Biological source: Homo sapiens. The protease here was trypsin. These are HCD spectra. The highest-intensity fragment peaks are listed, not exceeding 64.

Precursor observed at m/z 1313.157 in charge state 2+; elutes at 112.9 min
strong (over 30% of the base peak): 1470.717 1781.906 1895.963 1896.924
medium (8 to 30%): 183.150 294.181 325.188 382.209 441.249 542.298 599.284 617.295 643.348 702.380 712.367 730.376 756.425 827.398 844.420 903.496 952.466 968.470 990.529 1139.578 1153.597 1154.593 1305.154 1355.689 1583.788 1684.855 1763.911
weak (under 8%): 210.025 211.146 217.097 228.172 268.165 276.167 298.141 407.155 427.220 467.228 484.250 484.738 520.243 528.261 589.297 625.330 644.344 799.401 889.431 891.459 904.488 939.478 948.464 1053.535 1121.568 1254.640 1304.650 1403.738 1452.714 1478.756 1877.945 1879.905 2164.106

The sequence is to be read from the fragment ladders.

At charge 2+, a precursor m/z of 1313.157 gives a neutral mass of 2624.299 Da.

y series (read from the C-terminus; start 19.018, water plus a proton):
y2 294.181: +275.163 = a gap that fits F + K (order open)
y3 441.249: +147.068 = F
y4 542.298: +101.049 = T
y5 643.348: +101.050 = T
y6 756.425: +113.077 = L/I
y7 903.496: +147.071 = F
y8 990.529: +87.033 = S
y9 1153.597: +163.068 = Y
y10 1254.640: +101.043 = T
y11 1355.689: +101.049 = T
y12 1470.717: +115.028 = a gap consistent with D
y13 1583.788: +113.071 = L/I
y14 1684.855: +101.067 = T
y15 1781.906: +97.051 = P
y16 1895.963: +114.057 = N
Remaining mass between the last y ion and MH+: 729.34 = an open gap

b series from the N-terminal end, starting value H+ (1.007):
b? 520.243: +519.236 = an open gap
b? 617.295: +97.052 = P
b? 730.376: +113.081 = L/I
b? 844.420: +114.044 = N

Reading, N- to C-terminus: {519.236}PLNPTL{115.028}TTYSFLTTF{275.163} (unresolved stretches are given as masses). L is written for L/I.

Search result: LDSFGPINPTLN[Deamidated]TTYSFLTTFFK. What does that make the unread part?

LDSFG weighs 519.233, for the gap of 519.236.
N[Deamidated] weighs 115.027, for the gap of 115.028.
FK weighs 275.163, for the gap of 275.163.
Peptide mass: 2624.305 Da (calculated).

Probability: 0.99
Ion assignments: 183.15 internal PI-CO, 211.15 internal PI, 268.17 internal GPI, 294.18 y2, 298.14 b3-H2O, 325.19 internal PIN, 382.21 internal GPIN, 407.16 internal DSFG, 427.22 internal PTLN[Deamidated], 441.25 y3, 520.24 b5, 542.30 y4, 589.30 a6, 599.28 b6-H2O, 617.30 b6, 625.33 y5-H2O, 643.35 y5, 702.38 a7, 712.37 b7-H2O, 730.38 b7, 756.43 y6, 827.40 b8-NH3, 844.42 b8, 891.46 y15++, 903.50 y7, 939.48 y16-H2O++, 948.46 y16++, 990.53 y8, 1053.54 y18++, 1153.60 y9, 1154.59 y9 13C, 1254.64 y10, 1304.65 precursor-NH3++, 1305.15 precursor-NH3++ 13C, 1355.69 y11, 1452.71 y12-H2O, 1470.72 y12, 1583.79 y13, 1684.86 y14, 1763.91 y15-H2O, 1781.91 y15, 1877.95 y16-H2O, 1895.96 y16